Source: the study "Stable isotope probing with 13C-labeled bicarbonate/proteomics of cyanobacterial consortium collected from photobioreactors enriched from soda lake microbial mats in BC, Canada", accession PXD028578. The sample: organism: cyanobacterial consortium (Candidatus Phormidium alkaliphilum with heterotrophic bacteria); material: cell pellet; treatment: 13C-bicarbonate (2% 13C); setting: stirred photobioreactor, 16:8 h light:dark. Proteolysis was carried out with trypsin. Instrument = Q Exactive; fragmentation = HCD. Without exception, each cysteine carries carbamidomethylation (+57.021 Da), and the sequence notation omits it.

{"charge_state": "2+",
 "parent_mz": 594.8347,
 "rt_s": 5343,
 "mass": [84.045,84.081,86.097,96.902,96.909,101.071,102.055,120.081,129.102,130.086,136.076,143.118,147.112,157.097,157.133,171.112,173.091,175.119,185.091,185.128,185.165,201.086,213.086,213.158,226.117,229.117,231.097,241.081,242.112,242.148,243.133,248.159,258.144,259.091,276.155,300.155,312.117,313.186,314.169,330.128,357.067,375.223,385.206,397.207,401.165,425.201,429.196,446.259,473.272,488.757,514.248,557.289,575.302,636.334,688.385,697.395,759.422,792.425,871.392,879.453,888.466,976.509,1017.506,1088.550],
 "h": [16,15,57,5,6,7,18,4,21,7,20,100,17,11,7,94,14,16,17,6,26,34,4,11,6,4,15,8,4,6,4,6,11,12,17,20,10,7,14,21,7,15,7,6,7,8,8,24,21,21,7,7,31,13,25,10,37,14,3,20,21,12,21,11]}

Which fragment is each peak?
- 147.112: y1 +K
- 248.159: y2 +T
- 473.272: y4 +PQ
- 636.334: y5 +Y
- 792.425: y7 +GV
- 879.453: y8 +S
- 976.509: y9 +P
- 488.757: y9^2
- 213.158: b2 +VL
- 129.102: y1-H2O
- 130.086: y1-NH3
- 185.165: a2
- 242.112: int PSG
- 84.045: imm(Q-NH3)
- 84.081: imm(K-NH3)
- 86.097: imm(L/I)
- 101.071: imm(Q)
- 136.076: imm(Y)

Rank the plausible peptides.
VLPSGVYPQTK
Confidence: high
Likely co-fragmented peptide: VAEEAIEAVEK [z=2] - b2 171.112, y2 276.155, b3 300.155, y3 375.223, b4 429.196, y4 446.259, y5 575.302, y6 688.385, y7 759.422, y8 888.466, y9 1017.506, y10 1088.550